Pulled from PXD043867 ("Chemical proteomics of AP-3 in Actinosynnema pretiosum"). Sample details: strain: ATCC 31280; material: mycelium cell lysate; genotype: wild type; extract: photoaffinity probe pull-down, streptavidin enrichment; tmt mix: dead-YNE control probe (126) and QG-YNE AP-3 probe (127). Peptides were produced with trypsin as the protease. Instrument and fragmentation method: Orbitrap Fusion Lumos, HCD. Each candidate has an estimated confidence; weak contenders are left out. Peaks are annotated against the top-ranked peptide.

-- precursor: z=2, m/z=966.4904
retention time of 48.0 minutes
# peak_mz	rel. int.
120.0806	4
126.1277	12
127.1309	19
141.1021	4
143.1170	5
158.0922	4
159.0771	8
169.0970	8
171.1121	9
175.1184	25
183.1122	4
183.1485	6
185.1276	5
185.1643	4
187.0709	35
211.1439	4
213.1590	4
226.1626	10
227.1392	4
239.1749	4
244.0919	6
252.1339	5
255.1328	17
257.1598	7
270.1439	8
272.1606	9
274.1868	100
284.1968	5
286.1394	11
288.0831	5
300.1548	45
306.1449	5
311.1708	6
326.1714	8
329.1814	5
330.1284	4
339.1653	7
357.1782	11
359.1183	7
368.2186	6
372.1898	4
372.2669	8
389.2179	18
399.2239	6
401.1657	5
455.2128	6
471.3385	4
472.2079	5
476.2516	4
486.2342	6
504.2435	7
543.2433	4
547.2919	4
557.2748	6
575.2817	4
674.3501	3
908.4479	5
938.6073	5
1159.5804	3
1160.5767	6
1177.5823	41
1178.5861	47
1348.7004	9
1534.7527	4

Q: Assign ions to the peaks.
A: {"y2": 274.1868, "y11 isotope": 1178.5861, "b3": 300.1548, "y11": 1177.5823, "b2": 187.0709, "y1": 175.1184, "y3": 389.2179, "VAD internal": 286.1394, "ADGI internal": 357.1782, "VA internal": 171.1121, "a3": 272.1606, "PAT internal": 270.1439, "a2": 159.0771, "PA internal": 169.0970, "y2-NH3": 257.1598, "y4": 504.2435, "y4-H2O": 486.2342, "IP-CO internal": 183.1485, "ADG internal": 244.0919, "b4": 399.2239, "y8": 908.4479, "AL internal": 185.1276, "SFA internal": 306.1449, "VA-CO internal": 143.1170, "AVDD internal": 401.1657, "PAT-H2O internal": 252.1339, "ALV internal": 284.1968, "LV internal": 213.1590, "VDD internal": 330.1284, "IP internal": 211.1439, "PATSFA internal": 575.2817, "LV-CO internal": 185.1643, "y3-NH3": 372.1898, "y1-NH3": 158.0922, "imm F": 120.0806, "PA-CO internal": 141.1021, "y11-H2O": 1159.5804, "y6": 674.3501}

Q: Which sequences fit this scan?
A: DALVADGIPATSFAVDDVR
Confidence: 0.99

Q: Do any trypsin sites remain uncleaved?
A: Zero.

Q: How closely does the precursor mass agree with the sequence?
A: The theoretical value, m/z 966.4891, yields a relative error of +1.4 ppm.